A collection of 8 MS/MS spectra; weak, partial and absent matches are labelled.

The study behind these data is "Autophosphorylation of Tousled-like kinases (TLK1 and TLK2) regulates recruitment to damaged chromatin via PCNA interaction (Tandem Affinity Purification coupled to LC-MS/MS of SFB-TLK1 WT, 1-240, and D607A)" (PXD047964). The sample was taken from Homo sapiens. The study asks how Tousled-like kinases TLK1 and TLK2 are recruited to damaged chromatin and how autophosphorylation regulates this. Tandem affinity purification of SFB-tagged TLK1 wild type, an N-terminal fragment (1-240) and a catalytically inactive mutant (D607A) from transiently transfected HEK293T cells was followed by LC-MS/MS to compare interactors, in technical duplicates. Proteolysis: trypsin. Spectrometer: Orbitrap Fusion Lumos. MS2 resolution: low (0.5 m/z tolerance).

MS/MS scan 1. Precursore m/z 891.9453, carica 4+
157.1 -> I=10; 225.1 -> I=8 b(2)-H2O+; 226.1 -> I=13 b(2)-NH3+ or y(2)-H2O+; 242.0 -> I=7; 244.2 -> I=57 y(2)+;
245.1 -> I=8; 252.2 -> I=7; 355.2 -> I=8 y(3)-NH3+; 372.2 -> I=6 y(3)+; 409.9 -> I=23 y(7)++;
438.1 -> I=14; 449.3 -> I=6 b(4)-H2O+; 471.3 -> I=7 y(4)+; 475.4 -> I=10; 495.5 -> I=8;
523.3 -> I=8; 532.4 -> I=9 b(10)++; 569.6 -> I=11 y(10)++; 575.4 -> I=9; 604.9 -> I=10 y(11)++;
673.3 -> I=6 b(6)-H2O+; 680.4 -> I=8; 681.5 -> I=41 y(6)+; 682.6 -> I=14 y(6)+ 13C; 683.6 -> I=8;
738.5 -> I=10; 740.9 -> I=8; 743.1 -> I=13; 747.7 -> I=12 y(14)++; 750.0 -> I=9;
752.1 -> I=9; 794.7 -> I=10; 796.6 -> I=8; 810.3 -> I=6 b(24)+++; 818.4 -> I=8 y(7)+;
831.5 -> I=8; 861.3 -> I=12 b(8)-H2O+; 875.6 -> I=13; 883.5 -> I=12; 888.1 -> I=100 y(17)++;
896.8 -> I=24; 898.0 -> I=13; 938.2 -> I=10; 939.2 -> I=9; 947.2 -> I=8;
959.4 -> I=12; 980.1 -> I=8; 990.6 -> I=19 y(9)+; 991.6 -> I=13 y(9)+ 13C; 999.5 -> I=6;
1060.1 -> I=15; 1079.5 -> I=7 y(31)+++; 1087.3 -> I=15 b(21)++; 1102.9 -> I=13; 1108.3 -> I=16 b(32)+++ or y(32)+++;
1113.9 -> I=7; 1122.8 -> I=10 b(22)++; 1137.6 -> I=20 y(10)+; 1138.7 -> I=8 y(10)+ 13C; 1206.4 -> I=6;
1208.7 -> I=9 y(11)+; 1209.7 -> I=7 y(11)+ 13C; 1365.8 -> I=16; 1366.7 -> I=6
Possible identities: {"QNSHSHSTPSSSVRPNSPSPTALAFGDHPIVQPK": "strong, 90%"}
Modifications: none
Source protein: Serine/threonine-protein kinase tousled-like 1 (TLK1, Q9UKI8)
Position in protein: 172-205
Order not shown by the fragments: Q1-S3, H4-S10, S11-S17, P18-P20, G26-D27, P29-I30, P33-K34

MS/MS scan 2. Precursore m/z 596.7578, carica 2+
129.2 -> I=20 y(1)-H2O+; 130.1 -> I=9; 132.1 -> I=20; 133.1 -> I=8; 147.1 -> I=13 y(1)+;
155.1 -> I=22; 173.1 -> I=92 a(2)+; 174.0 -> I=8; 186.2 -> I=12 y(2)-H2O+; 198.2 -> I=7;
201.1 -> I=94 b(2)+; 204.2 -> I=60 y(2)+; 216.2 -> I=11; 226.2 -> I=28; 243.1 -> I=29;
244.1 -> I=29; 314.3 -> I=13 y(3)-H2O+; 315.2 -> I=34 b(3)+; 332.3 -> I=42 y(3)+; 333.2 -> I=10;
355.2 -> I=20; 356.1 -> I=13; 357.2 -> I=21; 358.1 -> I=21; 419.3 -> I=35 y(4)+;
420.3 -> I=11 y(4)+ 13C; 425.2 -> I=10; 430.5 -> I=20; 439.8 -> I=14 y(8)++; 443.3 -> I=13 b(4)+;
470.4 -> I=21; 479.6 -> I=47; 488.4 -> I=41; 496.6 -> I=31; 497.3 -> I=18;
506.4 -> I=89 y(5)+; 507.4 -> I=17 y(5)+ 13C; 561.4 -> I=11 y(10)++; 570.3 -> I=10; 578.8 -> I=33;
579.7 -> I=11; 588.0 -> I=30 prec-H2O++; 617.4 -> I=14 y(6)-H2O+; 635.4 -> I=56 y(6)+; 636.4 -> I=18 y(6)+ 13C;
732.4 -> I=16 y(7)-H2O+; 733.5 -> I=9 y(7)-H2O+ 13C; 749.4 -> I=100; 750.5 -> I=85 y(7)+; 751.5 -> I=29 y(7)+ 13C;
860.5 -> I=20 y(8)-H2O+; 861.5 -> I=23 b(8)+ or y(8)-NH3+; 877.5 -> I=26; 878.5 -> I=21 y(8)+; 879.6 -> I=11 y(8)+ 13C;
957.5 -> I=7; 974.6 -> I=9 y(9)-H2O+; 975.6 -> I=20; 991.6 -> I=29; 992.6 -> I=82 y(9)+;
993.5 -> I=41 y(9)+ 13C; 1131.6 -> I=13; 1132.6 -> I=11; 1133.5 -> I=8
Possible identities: {"AENQN(+0.98)ESSQGK": "moderate, 75%", "AEN(+0.98)QNESSQGK": "very weak, 15%"}
Source protein: Serine/threonine-protein kinase tousled-like 1 (TLK1, Q9UKI8)
Position in protein: 127-137

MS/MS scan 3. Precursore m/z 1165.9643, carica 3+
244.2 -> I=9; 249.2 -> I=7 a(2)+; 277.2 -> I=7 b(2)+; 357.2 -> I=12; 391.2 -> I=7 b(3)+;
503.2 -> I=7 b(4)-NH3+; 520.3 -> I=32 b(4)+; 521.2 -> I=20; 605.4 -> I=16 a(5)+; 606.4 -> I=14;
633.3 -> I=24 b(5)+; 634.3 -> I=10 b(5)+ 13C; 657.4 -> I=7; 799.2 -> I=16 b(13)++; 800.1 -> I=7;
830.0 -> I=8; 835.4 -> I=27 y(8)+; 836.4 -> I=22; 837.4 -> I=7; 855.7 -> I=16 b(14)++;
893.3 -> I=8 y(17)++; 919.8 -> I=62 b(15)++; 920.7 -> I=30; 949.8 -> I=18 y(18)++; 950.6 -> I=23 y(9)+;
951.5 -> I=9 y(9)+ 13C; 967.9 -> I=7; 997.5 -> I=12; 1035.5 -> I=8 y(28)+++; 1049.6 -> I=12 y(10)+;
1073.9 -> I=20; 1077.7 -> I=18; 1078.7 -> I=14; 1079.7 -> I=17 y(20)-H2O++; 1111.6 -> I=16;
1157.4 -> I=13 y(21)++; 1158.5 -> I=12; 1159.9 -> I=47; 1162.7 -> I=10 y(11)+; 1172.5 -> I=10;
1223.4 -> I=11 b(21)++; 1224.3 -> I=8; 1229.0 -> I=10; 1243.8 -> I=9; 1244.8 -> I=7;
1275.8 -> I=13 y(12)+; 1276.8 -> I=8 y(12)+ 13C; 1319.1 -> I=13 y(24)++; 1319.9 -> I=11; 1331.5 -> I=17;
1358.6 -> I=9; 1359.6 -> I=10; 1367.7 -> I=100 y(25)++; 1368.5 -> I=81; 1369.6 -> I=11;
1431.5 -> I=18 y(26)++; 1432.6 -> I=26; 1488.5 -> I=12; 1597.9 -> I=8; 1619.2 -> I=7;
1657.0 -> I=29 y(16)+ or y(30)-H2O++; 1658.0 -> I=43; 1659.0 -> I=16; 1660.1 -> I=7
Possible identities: {"YLNEIKPPIIHYDLKPGNILLVDGTAC(+57.02)GEIK selected as M+2": "moderate, 75%", "YLNEIKPPIIHYDLKPGN(+0.98)ILLVDGTAC(+57.02)GEIK selected as M+1": "very weak, 25%"}
Source protein: Serine/threonine-protein kinase tousled-like 1 (TLK1, Q9UKI8)
Position in protein: 574-604

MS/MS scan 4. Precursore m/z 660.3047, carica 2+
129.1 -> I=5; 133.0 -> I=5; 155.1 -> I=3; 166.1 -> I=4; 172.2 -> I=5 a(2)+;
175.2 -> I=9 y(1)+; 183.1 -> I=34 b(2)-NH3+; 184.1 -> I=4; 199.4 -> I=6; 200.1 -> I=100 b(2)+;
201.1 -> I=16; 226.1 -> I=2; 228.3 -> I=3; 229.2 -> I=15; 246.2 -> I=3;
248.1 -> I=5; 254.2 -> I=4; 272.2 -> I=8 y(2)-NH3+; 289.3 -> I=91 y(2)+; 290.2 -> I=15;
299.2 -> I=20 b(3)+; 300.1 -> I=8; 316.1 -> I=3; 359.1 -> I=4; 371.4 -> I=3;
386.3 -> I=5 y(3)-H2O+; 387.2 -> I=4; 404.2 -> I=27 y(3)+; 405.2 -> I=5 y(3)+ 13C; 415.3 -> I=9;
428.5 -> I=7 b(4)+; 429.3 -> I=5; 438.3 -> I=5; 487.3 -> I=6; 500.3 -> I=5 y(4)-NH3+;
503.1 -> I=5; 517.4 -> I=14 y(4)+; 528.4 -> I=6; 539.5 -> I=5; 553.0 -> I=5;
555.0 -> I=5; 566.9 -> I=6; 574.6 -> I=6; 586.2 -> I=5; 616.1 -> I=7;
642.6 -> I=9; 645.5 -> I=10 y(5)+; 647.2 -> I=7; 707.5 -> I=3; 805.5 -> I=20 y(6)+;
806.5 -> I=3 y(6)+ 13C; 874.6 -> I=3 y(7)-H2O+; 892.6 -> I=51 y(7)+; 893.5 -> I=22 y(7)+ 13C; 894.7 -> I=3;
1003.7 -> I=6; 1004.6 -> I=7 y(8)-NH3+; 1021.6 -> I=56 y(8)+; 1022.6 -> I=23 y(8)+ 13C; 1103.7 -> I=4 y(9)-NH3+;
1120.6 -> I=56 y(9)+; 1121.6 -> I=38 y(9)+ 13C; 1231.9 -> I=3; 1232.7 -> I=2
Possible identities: {"AQVESC(+57.02)QLN(+0.98)NR": "strong, 85%", "AQVESC(+57.02)QLNN(+0.98)R": "very weak, 10%"}
Modifications: carbamidomethylation on C6 and deamidation on N9
Source protein: Outer kinetochore KNL1 complex subunit KNL1 (KNL1, Q8NG31)
Position in protein: 1296-1306
Order not shown by the fragments: A1-Q2

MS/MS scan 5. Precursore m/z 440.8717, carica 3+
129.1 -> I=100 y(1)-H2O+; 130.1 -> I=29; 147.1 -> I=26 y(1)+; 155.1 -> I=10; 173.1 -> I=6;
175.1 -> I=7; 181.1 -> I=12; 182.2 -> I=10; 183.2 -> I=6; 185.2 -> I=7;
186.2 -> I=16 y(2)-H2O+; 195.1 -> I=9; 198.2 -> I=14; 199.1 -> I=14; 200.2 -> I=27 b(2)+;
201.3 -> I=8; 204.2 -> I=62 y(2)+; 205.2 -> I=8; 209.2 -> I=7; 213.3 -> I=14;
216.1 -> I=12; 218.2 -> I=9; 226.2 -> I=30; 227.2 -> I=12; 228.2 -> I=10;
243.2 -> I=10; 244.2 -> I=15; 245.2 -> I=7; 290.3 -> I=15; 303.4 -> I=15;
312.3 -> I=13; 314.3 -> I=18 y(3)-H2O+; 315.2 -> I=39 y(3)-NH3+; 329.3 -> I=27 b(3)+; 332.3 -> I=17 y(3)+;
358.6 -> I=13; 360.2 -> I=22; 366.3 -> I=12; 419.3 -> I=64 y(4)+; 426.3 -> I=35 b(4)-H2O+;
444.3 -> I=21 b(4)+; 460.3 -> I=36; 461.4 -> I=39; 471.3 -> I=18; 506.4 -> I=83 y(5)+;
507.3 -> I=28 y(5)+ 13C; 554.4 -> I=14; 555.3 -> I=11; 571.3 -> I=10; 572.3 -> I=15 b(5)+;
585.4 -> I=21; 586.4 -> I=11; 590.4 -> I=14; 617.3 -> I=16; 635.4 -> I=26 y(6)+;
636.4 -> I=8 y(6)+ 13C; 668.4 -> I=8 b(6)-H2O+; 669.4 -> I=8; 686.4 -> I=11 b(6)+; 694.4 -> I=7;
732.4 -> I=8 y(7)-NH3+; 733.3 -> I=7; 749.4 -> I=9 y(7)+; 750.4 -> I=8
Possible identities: {"KAEN(+0.98)QNESSQGK": "moderate, 75%", "KAENQN(+0.98)ESSQGK": "very weak, 20%", "KAENQ(+0.98)NESSQGK": "very weak, 5%"}
Source protein: Serine/threonine-protein kinase tousled-like 1 (TLK1, Q9UKI8)
Position in protein: 126-137

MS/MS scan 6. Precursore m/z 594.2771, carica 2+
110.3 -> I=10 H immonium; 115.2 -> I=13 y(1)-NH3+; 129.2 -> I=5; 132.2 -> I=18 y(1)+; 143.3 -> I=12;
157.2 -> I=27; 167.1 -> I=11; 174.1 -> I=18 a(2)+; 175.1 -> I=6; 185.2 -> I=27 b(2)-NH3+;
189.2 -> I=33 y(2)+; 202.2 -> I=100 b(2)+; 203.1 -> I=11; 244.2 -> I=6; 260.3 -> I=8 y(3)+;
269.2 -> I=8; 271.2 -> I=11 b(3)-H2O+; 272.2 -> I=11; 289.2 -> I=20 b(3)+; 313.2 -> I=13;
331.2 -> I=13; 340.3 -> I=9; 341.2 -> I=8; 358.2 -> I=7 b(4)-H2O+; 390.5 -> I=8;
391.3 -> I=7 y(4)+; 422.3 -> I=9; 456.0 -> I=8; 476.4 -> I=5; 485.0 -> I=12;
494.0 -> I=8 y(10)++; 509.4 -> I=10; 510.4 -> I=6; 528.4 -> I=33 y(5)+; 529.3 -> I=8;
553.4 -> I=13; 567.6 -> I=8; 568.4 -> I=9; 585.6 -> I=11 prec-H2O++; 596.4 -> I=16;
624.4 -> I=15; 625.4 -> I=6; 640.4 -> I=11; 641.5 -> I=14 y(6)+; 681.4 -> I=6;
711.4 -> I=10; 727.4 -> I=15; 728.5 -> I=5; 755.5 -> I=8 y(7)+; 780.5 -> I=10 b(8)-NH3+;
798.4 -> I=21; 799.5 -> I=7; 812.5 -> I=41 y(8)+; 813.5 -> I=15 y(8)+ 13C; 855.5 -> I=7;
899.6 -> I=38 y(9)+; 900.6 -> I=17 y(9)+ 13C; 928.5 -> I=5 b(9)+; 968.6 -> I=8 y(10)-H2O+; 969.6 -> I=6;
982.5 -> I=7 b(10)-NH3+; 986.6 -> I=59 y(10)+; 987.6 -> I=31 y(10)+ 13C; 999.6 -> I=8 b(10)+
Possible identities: {"SNSSGNLHMAGL": "very strong, 99%"}
Modifications: none
Source protein: Serine/threonine-protein kinase tousled-like 1 (TLK1, Q9UKI8)
Position in protein: 741-752
Order not shown by the fragments: S1-N2

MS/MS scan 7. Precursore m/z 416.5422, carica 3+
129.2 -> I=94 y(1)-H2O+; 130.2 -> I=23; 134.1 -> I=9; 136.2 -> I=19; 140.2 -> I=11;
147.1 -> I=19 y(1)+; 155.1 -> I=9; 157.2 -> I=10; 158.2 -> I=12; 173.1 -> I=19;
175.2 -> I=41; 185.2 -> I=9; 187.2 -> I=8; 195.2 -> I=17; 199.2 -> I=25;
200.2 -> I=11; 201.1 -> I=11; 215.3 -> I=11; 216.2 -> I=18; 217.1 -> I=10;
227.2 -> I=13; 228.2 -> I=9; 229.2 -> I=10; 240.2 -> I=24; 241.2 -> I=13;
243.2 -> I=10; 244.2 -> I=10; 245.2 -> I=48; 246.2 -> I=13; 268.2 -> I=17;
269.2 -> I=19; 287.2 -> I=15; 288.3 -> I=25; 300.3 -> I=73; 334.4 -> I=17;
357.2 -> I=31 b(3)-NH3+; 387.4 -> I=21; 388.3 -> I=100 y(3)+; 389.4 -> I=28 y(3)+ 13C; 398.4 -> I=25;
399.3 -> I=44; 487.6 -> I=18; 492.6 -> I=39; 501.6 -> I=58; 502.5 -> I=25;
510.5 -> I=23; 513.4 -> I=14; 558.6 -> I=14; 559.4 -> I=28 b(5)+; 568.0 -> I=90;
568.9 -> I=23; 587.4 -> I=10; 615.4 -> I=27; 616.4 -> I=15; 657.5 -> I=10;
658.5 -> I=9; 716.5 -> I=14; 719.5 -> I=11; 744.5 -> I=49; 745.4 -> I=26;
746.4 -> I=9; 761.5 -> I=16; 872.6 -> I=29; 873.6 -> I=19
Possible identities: {"EEN(+0.98)KGGEDKLK": "moderate, 70%"}

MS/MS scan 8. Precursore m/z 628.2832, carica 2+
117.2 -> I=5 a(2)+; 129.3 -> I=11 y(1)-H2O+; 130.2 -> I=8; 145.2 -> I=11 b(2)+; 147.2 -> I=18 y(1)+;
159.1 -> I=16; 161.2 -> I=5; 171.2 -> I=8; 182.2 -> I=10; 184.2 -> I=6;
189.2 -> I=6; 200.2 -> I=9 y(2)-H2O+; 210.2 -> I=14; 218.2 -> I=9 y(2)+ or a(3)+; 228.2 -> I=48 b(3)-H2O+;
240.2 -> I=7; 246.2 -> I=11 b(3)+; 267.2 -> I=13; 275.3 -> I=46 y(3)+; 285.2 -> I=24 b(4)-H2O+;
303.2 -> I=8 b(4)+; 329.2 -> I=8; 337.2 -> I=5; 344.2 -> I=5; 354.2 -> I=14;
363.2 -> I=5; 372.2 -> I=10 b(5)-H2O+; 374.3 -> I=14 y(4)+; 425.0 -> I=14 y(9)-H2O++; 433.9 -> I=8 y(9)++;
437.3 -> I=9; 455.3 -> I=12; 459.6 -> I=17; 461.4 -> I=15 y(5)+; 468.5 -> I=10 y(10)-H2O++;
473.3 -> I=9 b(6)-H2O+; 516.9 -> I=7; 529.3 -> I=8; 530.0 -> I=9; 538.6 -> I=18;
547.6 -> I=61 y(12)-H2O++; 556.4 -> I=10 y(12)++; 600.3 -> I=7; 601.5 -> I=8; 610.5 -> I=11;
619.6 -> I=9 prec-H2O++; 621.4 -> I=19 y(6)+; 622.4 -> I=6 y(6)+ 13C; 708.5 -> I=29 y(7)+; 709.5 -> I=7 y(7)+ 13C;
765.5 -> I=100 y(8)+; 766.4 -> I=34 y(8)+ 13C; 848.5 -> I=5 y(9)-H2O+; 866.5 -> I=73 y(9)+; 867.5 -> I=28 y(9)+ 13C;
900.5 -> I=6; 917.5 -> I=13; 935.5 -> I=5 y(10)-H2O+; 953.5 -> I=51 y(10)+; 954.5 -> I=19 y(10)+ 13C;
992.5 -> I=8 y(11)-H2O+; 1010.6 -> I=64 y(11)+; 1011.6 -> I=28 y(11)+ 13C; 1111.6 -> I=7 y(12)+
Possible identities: {"GSTGSTGSC(+57.02)SVGAK": "very strong, 99%"}
Modifications: carbamidomethylation on C9
Source protein: Serine/threonine-protein kinase tousled-like 1 (TLK1, Q9UKI8)
Position in protein: 73-86
Order not shown by the fragments: G1-S2, G12-A13